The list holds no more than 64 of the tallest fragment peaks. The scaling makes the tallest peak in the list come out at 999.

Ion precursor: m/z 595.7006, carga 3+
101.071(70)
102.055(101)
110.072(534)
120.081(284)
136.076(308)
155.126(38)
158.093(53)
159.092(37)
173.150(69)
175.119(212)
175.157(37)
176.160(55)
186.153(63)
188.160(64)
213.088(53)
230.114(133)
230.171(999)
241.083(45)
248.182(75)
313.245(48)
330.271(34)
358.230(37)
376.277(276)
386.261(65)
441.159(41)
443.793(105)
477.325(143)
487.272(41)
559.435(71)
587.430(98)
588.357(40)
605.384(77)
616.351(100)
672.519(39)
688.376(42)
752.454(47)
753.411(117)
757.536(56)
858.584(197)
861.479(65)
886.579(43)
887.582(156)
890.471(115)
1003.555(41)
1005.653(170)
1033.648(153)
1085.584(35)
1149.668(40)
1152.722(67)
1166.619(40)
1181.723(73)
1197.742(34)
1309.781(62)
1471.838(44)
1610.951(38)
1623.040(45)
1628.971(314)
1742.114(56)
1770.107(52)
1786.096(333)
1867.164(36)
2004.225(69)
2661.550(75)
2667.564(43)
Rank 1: [+229.1629]-K[+229.1629]LGEFFQTK[+229.1629] (0.99)
Mods: a TMT 6/10/11-plex tag on the N-terminus, a TMT 6/10/11-plex tag on K1 and a TMT 6/10/11-plex tag on K9
Molecular formula: C76[13C]12H140N15[15N]3O20
Calculated monoisotopic mass: 1784.0805 Da
Bonds covered: 8 of 8
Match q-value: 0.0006
From protein: 116 kDa U5 small nuclear ribonucleoprotein component (EFTUD2, Q15029)
Protein positions: 713-721
Protein's organism: Homo sapiens
Observed mass: 1784.080 Da
Interpreted peaks:
intact tag	230.171
immonium F	120.081
y1	376.277
a4	858.584
a5	1005.653
b5	1033.648
y2	477.325
b4²⁺	443.793
immonium E	102.055
b1	587.430
y3	605.384
a1	559.435
immonium Q	101.071
b3	757.536
y4	752.454
b4	886.579
y3-NH3	588.357
a2	672.519
y7	1085.584

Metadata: The sample was prepared from Homo sapiens. Sample conditions: strain: iPSC line with NKX2-1 GFP and SFTPC tdTomato reporters; material: iPSC-derived alveolar epithelial type 2 cells; genotype: doxycycline-inducible KRAS G12D in AAVS1; extract: whole proteome; tmt mix: doxycycline vs vehicle. Proteins were proteolysed with trypsin. Run on Q Exactive HF-X. Fragment peaks have been charge-reduced to 1+ wherever their charge could be determined.